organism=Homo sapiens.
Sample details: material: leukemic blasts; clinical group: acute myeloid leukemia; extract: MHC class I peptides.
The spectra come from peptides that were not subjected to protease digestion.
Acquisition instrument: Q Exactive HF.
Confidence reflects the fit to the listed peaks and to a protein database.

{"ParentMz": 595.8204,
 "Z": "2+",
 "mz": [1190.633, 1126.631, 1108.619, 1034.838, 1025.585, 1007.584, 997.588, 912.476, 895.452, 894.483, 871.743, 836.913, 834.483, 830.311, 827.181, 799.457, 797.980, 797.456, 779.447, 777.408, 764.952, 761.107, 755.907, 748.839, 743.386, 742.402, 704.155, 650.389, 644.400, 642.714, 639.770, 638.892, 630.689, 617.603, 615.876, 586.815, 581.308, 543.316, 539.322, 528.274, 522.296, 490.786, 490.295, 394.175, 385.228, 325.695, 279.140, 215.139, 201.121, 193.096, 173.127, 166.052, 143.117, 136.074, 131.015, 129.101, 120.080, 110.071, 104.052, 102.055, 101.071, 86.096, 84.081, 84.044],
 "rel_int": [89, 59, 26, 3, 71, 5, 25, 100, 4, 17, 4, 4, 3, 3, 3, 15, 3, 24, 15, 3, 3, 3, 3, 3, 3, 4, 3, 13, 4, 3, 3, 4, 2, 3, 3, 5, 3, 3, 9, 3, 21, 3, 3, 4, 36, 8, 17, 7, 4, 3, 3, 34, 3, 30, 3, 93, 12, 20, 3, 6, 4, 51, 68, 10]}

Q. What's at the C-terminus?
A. Methionine, symbol M.

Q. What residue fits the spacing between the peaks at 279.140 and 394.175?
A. The separation is 115.035, consistent with aspartate (D) at residue mass 115.027.

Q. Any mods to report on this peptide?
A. Yes, list oxidation on M9.

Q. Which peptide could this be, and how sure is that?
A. RLDHKFDLM[Oxidation]
How sure: 0.99

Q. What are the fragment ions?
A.
m/z 912.476: b7
m/z 1190.633: p
m/z 1025.585: b8
m/z 84.081: immonium K-NH3
m/z 86.096: immonium L/I
m/z 385.228: b3
m/z 166.052: y1
m/z 997.588: a8
m/z 797.456: b6
m/z 522.296: b4
m/z 110.071: immonium H
m/z 894.483: b7-H2O
m/z 279.140: y2
m/z 779.447: b6-H2O
m/z 650.389: b5
m/z 120.080: immonium F
m/z 325.695: b5++
m/z 215.139: y2-CH4SO
m/z 102.055: y1-CH4SO
m/z 1007.584: b8-H2O
m/z 586.815: p-H2O++
m/z 742.402: y6-CH4SO
m/z 394.175: y3
m/z 895.452: b7-NH3
m/z 528.274: int(DHKF)
m/z 104.052: immonium M

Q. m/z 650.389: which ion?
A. That's b5 at m/z 650.389, in other words the first 5 residues (RLDHK), charge 1+.

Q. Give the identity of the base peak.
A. Assignment for m/z 912.476: b7, i.e. the first 7 residues (RLDHKFD), charge 1+.

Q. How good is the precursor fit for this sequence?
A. The calculated m/z comes out at 595.8030, for an error of +29.3 ppm.

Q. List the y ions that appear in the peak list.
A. y1, y2 and y3.